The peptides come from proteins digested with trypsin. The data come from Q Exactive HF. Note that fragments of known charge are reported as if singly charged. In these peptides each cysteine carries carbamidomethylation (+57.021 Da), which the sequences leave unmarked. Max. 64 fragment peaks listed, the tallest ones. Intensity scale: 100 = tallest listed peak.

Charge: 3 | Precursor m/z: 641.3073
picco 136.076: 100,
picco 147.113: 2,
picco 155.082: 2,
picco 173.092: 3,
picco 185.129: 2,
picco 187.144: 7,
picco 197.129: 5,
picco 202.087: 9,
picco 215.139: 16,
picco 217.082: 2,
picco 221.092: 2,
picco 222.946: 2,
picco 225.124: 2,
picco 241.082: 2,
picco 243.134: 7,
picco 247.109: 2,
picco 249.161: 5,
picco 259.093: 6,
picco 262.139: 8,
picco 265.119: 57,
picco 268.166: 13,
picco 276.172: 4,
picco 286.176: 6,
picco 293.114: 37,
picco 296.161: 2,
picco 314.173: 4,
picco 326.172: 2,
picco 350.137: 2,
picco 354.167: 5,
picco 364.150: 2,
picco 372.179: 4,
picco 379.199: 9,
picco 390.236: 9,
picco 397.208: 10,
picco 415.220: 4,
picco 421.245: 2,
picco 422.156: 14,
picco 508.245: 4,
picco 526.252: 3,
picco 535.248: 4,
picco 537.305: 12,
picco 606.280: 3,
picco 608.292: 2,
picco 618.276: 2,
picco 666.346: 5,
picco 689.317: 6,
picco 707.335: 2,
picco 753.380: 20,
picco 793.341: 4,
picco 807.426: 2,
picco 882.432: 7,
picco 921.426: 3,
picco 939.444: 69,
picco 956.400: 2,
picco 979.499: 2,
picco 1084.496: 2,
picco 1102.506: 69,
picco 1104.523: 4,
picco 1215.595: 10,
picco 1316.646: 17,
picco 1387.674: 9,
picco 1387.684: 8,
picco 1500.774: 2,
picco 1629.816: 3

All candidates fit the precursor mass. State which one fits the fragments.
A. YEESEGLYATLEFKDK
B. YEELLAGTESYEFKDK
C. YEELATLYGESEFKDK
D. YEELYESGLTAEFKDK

Answer: C

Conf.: 99%
Fragment matches: {"147.113": "y1", "262.139": "y2", "390.236": "y3", "537.305": "y4", "666.346": "y5", "753.380": "y6", "882.432": "y7", "939.444": "y8", "1102.506": "y9", "1215.595": "y10", "608.292": "y10²⁺", "1316.646": "y11", "1387.674": "y12", "1500.774": "y13", "1629.816": "y14", "293.114": "b2", "422.156": "b3", "535.248": "b4", "606.280": "b5", "707.335": "b6", "921.426": "y8-H2O", "1084.496": "y9-H2O", "689.317": "b6-H2O", "265.119": "a2", "155.082": "int AT-H2O", "173.092": "int AT", "185.129": "int LA", "187.144": "int TL-CO", "197.129": "int TL-H2O", "215.139": "int TL", "217.082": "int ES", "221.092": "int YG", "225.124": "int EL-H2O", "241.082": "int EE-H2O", "243.134": "int EL", "259.093": "int EE", "268.166": "int LAT-H2O", "276.172": "int FK", "286.176": "int LAT", "296.161": "int ELA-H2O", "314.173": "int ELA", "350.137": "int YGE", "354.167": "int EEL-H2O", "364.150": "int SEF", "372.179": "int EEL", "415.220": "int ELAT", "136.076": "imm. Y"}